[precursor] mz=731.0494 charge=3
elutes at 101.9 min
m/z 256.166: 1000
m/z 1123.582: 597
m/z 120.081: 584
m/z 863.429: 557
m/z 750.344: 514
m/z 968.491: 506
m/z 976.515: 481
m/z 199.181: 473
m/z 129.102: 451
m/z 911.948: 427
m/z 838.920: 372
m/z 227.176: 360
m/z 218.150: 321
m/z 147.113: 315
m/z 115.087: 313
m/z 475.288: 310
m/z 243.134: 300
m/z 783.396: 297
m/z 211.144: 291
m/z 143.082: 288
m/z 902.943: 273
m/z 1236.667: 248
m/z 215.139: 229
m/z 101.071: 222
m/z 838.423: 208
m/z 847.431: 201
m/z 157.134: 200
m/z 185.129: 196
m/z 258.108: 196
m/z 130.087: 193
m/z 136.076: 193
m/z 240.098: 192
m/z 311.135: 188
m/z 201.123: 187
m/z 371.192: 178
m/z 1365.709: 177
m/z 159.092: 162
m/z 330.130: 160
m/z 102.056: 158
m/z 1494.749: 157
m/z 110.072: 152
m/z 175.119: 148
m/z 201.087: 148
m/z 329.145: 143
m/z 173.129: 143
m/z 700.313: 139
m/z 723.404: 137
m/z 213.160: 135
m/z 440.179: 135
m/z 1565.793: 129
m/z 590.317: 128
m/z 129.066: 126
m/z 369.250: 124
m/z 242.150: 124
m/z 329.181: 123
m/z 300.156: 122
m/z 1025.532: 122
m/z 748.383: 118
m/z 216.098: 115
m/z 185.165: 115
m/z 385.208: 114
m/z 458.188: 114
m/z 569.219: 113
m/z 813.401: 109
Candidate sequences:
#1 AAILEQAEELFLLC[+57.0215]DKEAK [0.99]
Formula: C97H159N23O32S; Monoisotopic mass: 2190.1242 Da; Precursor error: +1.0 ppm; Cleavages seen: 16 of 18; Stretches of unproven order: K16-E17
Matched peaks: 101.071 (Q immonium) | 102.056 (E immonium) | 115.087 (a2) | 120.081 (F immonium) | 129.102 (y1-H2O) | 130.087 (y1-NH3) | 143.082 (b2) | 147.113 (y1) | 157.134 (AI-CO internal) | 185.129 (AI internal) | 199.181 (IL-CO internal) | 201.087 (AE internal) | 201.123 (y2-NH3) | 215.139 (LE-CO internal) | 218.150 (y2) | 227.176 (IL internal) | 240.098 (EQ-H2O internal) | 243.134 (LE internal) | 256.166 (b3) | 258.108 (EQ internal) | 311.135 (EQA-H2O internal) | 329.145 (EQA internal) | 329.181 (y3-H2O) | 330.130 (AEE internal) | 369.250 (b4) | 371.192 (LEQ internal) | 458.188 (EQAE internal) | 475.288 (y4) | 590.317 (y5) | 750.344 (y6) | 783.396 (y13^2) | 838.423 (y14-H2O^2) | 838.920 (y14-NH3^2) | 847.431 (y14^2) | 863.429 (y7) | 902.943 (y15-H2O^2) | 911.948 (y15^2) | 968.491 (y16^2) | 976.515 (y8) | 1123.582 (y9) | 1236.667 (y10) | 1365.709 (y11) | 1494.749 (y12) | 1565.793 (y13)

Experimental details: Sample organism: Homo sapiens. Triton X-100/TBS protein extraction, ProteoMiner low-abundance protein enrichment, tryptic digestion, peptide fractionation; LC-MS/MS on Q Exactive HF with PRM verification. Recorded for this sample: material: bladder tissue; method: LC-MS/MS, Q Exactive HF. Proteolysis was carried out with trypsin. Frag. method: HCD.